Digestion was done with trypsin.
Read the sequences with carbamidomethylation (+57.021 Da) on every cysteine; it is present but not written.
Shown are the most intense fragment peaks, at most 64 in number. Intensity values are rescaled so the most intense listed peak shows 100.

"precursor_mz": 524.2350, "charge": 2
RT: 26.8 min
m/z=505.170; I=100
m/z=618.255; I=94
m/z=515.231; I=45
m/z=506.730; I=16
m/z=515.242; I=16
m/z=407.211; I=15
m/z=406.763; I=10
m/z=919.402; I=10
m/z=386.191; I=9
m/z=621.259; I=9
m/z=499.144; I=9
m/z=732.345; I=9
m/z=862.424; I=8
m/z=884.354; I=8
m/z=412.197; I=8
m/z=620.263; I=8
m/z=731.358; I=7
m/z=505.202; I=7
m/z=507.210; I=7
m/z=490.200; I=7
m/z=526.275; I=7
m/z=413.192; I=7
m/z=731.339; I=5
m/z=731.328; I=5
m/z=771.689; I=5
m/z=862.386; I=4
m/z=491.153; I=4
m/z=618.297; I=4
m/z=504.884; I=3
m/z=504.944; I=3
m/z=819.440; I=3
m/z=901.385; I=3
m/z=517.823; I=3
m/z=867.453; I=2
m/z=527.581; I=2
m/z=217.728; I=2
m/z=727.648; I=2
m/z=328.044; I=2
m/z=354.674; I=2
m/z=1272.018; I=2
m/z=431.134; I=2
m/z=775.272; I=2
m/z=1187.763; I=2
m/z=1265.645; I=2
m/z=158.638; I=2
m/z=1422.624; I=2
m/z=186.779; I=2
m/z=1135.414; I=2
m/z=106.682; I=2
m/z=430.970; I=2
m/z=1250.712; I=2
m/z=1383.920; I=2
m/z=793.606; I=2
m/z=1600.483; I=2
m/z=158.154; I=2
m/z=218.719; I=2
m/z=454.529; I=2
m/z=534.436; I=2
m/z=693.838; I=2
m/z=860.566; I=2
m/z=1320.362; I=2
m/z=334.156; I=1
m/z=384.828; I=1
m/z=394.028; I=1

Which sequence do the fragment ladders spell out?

The neutral mass is 1046.455 Da for the 2+ precursor at m/z 524.2350.

Reading the y ions from the C-terminus, with water plus a proton (19.018) as the start:
y? 505.170: +486.152 = unidentified residues
y? 618.255: +113.085 = L/I
y? 731.339: +113.084 = L/I
y? 862.386: +131.047 = M
y? 919.402: +57.016 = G
End of the y ladder to MH+: 128.06 = Q

These singly charged ions give only part of the sequence: QGMLL<gap 486.152>. Each L may be isoleucine.

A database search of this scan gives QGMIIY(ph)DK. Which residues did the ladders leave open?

The gap of 486.152 is Y(ph)DK, calculated 486.152.
Peptide mass: 1046.451 Da (calculated).

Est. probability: 99%
Explained peaks: 505.170 is y3; 515.231 is parent-H2O^2; 526.275 is b5-NH3; 618.255 is y4; 731.339 is y5; 862.386 is y6; 901.385 is y7-H2O; 919.402 is y7